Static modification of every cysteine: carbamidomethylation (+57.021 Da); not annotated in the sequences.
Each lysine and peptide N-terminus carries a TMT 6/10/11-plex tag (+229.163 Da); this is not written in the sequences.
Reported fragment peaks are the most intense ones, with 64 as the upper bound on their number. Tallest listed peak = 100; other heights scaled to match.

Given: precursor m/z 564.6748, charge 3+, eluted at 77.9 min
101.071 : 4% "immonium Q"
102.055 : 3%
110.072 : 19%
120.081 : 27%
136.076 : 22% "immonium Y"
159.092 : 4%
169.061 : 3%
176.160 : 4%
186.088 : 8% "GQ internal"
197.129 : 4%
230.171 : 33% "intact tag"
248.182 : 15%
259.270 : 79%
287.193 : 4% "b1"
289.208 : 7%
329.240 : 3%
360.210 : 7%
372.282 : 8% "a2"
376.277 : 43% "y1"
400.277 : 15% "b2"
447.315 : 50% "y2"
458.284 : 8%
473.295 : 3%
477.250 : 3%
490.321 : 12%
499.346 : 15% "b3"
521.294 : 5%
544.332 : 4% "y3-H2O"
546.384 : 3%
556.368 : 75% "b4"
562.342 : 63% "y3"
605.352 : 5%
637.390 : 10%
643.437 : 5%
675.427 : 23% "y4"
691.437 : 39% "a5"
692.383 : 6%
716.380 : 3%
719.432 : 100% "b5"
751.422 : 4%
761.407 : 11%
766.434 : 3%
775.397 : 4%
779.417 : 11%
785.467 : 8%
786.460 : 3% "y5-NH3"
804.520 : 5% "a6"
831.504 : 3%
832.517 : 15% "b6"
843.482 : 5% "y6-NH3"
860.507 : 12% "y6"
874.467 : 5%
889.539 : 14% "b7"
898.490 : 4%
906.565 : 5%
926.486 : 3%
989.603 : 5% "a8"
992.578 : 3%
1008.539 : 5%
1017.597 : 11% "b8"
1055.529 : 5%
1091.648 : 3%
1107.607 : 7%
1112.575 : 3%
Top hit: GIVGYIGQLDAK - high, 99%
Modified residues: only the fixed ones
Theoretical neutral mass: 1691.0024 Da
Precursor error: +0.1 ppm
Backbone bonds with an ion: 11 of 11
Protein match: Glutamine--fructose-6-phosphate aminotransferase [isomerizing] (glmS, P0CI73)
Position in protein: 3-14
Measured neutral mass: 1691.003 Da
Cleavage: one end was not made by the enzyme

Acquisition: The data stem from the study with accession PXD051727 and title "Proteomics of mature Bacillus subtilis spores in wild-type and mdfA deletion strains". Organism(s): Bacillus subtilis PY79. Recorded for this sample: strain: PY79; material: mature spores; extract: high pH reversed-phase peptide fraction; fraction: 5. For digestion, trypsin was used. The data come from Orbitrap Fusion.